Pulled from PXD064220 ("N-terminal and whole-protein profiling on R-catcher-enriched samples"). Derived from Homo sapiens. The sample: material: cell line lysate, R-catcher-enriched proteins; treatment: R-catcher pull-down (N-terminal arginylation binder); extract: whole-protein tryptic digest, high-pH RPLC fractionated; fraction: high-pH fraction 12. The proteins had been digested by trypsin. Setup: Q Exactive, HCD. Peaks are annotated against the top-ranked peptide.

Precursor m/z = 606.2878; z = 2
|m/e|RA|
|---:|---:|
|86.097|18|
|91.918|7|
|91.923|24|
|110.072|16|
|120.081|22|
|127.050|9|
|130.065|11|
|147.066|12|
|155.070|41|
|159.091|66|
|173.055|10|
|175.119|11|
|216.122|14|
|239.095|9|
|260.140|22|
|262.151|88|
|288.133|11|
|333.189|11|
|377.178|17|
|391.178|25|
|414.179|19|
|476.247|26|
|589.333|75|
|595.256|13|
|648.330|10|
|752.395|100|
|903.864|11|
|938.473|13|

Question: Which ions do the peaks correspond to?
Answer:
y1 +R	175.119
y2 +S	262.151
y3 +D	377.178
y4 +V	476.247
y5 +L	589.333
y6 +Y	752.395
y7 +W	938.473
b2 +GD	173.055
int TW-28	260.140
int TW	288.133
imm(L/I)	86.097
imm(W)	159.091

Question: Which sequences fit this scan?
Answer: GDTWYLVDSR - 99%

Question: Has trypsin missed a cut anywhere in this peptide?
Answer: Missed sites: 0.

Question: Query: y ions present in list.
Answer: y1, y2, y3, y4, y5, y6 and y7.

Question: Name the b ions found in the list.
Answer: b2.

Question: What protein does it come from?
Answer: Ubiquitin carboxyl-terminal hydrolase 15 (USP15, Q9Y4E8), residues 27 to 36.